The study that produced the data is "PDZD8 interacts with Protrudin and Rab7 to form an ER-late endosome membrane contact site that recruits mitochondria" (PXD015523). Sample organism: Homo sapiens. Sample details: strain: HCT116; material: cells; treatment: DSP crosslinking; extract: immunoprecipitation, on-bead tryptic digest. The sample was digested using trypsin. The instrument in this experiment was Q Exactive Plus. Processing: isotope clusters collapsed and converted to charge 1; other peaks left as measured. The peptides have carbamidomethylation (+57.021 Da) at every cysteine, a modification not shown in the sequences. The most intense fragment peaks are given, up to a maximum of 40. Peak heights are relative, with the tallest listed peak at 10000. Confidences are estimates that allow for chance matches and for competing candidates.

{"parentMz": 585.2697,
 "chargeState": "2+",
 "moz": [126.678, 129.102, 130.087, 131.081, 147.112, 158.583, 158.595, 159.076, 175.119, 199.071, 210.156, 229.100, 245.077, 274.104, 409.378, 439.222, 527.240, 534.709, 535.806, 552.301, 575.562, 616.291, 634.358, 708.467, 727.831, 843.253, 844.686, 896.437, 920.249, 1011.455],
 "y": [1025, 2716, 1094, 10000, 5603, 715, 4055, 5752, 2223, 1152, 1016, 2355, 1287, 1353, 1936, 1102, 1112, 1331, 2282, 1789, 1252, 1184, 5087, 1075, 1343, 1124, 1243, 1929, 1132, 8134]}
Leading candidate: SADEQSIYEK, probability 0.99
Molecular formula: C49H76N12O21
Theoretical neutral mass: 1168.5248 Da
Precursor error: +0.0 ppm
Cleavages seen: 5 of 9
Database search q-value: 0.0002
Source protein: SWI/SNF-related matrix-associated actin-dependent regulator of chromatin subfamily A containing DEAD/H box 1 (SMARCAD1, Q9H4L7)
Residues: 696-705
Species: Homo sapiens
Order not fixed by the main ion series: S1-A2, E4-S6, Y8-E9
Labelled peaks: y1-H2O 129.102, y1-NH3 130.087, a2 131.081, y1 147.112, b2 159.076, int. DE 245.077, b3 274.104, y3 439.222, y4 552.301, y7 896.437, y8 1011.455